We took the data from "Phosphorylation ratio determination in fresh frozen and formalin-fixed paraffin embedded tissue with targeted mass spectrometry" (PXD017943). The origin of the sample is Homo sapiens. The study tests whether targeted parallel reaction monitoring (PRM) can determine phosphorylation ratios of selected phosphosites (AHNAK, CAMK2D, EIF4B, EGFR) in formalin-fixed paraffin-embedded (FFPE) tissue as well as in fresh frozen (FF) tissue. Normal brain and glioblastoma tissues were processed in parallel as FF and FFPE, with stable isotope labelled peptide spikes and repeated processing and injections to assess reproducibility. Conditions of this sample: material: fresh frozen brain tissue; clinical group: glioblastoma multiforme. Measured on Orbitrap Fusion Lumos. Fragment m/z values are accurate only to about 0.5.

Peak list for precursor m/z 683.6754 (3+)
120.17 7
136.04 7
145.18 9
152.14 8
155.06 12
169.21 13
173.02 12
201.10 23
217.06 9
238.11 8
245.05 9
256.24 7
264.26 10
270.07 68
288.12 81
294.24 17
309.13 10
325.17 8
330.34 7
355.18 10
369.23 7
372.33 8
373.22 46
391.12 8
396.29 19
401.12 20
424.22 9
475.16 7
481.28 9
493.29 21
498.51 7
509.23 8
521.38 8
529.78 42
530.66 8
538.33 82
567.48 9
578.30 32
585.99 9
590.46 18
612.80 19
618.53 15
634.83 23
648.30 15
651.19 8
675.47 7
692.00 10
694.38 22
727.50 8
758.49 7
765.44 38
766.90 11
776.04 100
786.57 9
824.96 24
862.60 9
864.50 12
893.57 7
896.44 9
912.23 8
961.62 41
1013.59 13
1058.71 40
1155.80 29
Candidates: {"ATDIPASAS[Phospho]PPPVAGVPFFK": "95%"}
Elemental formula: C93H142N21O29P | Calculated mass: 2048.0020 Da | Precursor mass error: +1.2 ppm | Bond coverage: 11 of 19
Assignments: {"imm F": 120.17, "b2-H2O": 155.06, "b2": 173.02, "b3-H2O or y4^2": 270.07, "b3": 288.12, "y2": 294.24, "a4": 373.22, "b4": 401.12, "y3-NH3": 424.22, "y9^2 or b5-NH3": 481.28, "y10^2": 529.78, "y4": 538.33, "y11^2": 578.30, "precursor-H3PO4^3": 651.19, "y14-H3PO4^2": 692.00, "y6": 694.38, "y7": 765.44, "y16^2": 824.96, "y8": 864.50, "b10-H3PO4": 893.57, "y9": 961.62, "y10": 1058.71, "y11": 1155.80}